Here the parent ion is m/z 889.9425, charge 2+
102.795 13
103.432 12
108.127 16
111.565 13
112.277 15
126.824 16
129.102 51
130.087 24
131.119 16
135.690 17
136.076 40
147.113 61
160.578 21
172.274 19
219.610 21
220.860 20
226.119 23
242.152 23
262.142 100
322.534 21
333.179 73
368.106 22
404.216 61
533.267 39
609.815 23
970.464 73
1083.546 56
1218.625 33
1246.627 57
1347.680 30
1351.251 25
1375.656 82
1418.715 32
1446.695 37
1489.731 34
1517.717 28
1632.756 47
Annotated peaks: 147.11 [y1], 262.14 [y2], 333.18 [y3], 404.22 [y4], 242.15 [b2], 970.46 [b8], 1083.55 [b9], 1246.63 [b10], 1375.66 [b11], 1446.70 [b12], 1517.72 [b13], 1632.76 [b14], 129.10 [y1-H2O], 130.09 [y1-NH3], 533.27 [b9-H2O^2], 1218.63 [a10], 1489.73 [a13], 136.08 [Y immonium]
Best match: LQDNVREDLYEAADK
Est. probability: 99%
PTMs: none
Elemental formula: C75H119N21O29
Calculated monoisotopic mass: 1777.8483 Da
Error: +12.5 ppm
Matched intensity: 71%
Bond coverage: 8 of 14
Protein match: Prostaglandin E synthase 2 (PTGES2, Q9H7Z7)
Protein positions: 299-313

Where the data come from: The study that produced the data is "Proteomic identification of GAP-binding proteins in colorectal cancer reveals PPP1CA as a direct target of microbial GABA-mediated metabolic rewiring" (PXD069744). Biological source: Homo sapiens. Sample conditions: strain: RKO; material: cell lysate; health: colorectal cancer; treatment: glyceraldehyde 3-phosphate. Cleavage enzyme: trypsin. The peptide ions were fragmented by HCD; the mass spectrometer was Orbitrap Fusion Lumos.